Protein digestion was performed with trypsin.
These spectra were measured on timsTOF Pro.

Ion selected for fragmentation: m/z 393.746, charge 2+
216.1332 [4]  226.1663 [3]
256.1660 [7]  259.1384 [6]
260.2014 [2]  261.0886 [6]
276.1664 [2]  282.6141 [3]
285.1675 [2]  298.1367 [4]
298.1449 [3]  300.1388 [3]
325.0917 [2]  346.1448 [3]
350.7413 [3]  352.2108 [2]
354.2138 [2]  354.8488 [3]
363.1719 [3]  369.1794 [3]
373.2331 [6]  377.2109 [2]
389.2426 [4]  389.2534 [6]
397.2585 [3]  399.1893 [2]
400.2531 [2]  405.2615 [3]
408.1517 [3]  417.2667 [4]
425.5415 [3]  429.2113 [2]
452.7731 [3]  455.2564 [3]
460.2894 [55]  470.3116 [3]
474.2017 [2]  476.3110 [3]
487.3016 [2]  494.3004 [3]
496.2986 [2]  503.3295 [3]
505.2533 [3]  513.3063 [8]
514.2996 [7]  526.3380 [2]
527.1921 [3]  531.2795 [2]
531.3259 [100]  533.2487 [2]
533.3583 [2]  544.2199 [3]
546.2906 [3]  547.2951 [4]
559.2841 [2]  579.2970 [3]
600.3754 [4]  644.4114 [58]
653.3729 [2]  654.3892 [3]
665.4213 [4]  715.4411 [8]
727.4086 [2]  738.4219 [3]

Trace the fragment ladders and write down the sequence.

Precursor record: m/z 393.746 | charge 2+ | neutral mass 785.477 Da.

y ladder (C-terminus first), start = water + proton (19.018):
y2 276.1664: +257.1486 = a gap (could be E + K, or R + T, in either order)
y3 389.2534: +113.0870 = L/I
y4 460.2894: +71.0360 = A
y5 531.3259: +71.0365 = A
y6 644.4114: +113.0855 = L/I
y7 715.4411: +71.0297 = A
Between the last y ion and the whole peptide (MH+): 71.04 = A

Partial sequence: AALAAL<257.1486>. Each L may be isoleucine.

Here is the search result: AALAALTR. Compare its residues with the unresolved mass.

The gap of 257.1486 is TR, calculated 257.149.
The whole peptide comes to 785.476 Da, against 785.477 measured.

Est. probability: 99%
Fragment assignments:
256.1660  b3
259.1384  y2-NH3
276.1664  y2
389.2534  y3
460.2894  y4
514.2996  y5-NH3
531.3259  y5
644.4114  y6
715.4411  y7